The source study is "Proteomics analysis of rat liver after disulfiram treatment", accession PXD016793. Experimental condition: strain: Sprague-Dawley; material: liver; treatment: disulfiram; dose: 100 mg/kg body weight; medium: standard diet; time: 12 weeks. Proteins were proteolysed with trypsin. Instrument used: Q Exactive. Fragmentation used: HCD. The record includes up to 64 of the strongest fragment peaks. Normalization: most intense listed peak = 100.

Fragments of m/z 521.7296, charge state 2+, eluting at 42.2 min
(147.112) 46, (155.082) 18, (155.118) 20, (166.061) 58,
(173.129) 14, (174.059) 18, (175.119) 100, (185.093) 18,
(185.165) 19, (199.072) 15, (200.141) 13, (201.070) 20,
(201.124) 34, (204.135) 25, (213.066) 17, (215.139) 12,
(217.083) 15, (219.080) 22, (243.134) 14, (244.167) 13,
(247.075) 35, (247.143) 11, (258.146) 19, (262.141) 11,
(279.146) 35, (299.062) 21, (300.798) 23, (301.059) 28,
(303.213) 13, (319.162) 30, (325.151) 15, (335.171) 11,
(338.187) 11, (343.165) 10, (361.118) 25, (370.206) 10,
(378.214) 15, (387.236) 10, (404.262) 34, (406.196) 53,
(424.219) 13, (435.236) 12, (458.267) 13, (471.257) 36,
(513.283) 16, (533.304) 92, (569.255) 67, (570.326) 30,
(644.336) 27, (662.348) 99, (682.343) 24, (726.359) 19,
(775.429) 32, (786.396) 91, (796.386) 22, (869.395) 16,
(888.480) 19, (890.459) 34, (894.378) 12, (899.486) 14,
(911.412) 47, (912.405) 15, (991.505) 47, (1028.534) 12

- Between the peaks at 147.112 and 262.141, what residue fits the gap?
  Gap of 115.029 observed, consistent with residue mass 115.027 for aspartate (D).

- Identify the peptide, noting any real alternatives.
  {"MDNIYSGDK": 0.99}

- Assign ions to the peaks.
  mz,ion
147.11,y1
219.08,a2
247.08,b2
262.14,y2
319.16,y3
361.12,b3
406.20,y4
569.26,y5
682.34,y6
796.39,y7
894.38,y8-NH3
911.41,y8
Probably co-isolated: KGPSTVTDLEETKR (3+, m/z 520.95): y1 175.12, y2 303.21, b4 370.21, y3 404.26, b5 471.26, y4 533.30, b6 570.33, y5 662.35, y6 775.43, b8 786.40, y7 890.46, b9 899.49, y8 991.51, b10 1028.53